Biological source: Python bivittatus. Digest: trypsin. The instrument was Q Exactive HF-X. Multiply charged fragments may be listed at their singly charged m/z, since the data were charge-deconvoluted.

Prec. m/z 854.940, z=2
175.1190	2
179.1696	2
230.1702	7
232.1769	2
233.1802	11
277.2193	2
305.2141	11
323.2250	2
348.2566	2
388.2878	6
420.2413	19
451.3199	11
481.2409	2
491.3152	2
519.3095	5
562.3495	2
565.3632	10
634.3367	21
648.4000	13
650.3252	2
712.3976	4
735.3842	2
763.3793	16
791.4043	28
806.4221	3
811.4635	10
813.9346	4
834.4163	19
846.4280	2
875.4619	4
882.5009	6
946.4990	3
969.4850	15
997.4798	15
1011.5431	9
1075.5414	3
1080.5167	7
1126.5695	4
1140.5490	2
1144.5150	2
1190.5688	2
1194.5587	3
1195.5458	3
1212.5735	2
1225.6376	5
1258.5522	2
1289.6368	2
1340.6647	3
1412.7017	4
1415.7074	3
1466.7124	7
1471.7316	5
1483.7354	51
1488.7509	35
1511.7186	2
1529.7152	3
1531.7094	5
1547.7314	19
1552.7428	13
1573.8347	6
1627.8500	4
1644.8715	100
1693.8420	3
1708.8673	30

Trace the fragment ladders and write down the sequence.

The precursor at m/z 854.940 with charge 2+ has a neutral mass of 1707.865 Da.

Here is the y series, read from the C-terminus and starting from water plus a proton (19.018):
y1 451.3199: +432.3021 = K(+304.21)
y2 565.3632: +114.0433 = N
y3 712.3976: +147.0344 = M(+15.99)
y4 875.4619: +163.0643 = Y
y5 946.4990: +71.0371 = A
y6 1075.5414: +129.0424 = E
y7 1190.5688: +115.0274 = D
y8 1289.6368: +99.0680 = V
What remains between the final y ion and the whole peptide (MH+)? 419.24 = D with the terminal +304.21

b ladder from the N-terminus, baseline proton = 1.007:
b1 420.2413: +419.2340 = D with the terminal +304.21
b2 519.3095: +99.0682 = V
b3 634.3367: +115.0272 = D
b4 763.3793: +129.0426 = E
b5 834.4163: +71.0370 = A
b6 997.4798: +163.0635 = Y
b7 1144.5150: +147.0352 = M(+15.99)
b8 1258.5522: +114.0372 = N
Step from the last b ion to MH+ less water: 432.31 = K(+304.21)

The peptide [TMTpro]-DVDEAYM[Oxidation]NK[TMTpro] is the match, with a theoretical mass of 1707.863 Da.

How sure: 99%
Matched peaks: 305.21 = whole tag, 420.24 = b1, 451.32 = y1, 491.32 = a2, 519.31 = b2, 565.36 = y2, 634.34 = b3, 648.40 = y3-CH4SO, 712.40 = y3, 735.38 = a4, 763.38 = b4, 806.42 = a5, 811.46 = y4-CH4SO, 834.42 = b5, 846.43 = p-NH3^2, 875.46 = y4, 882.50 = y5-CH4SO, 946.50 = y5, 969.49 = a6, 997.48 = b6, 1011.54 = y6-CH4SO, 1075.54 = y6, 1080.52 = b7-CH4SO, 1126.57 = y7-CH4SO, 1144.52 = b7, 1190.57 = y7, 1194.56 = b8-CH4SO, 1225.64 = y8-CH4SO, 1258.55 = b8, 1289.64 = y8, 1708.87 = p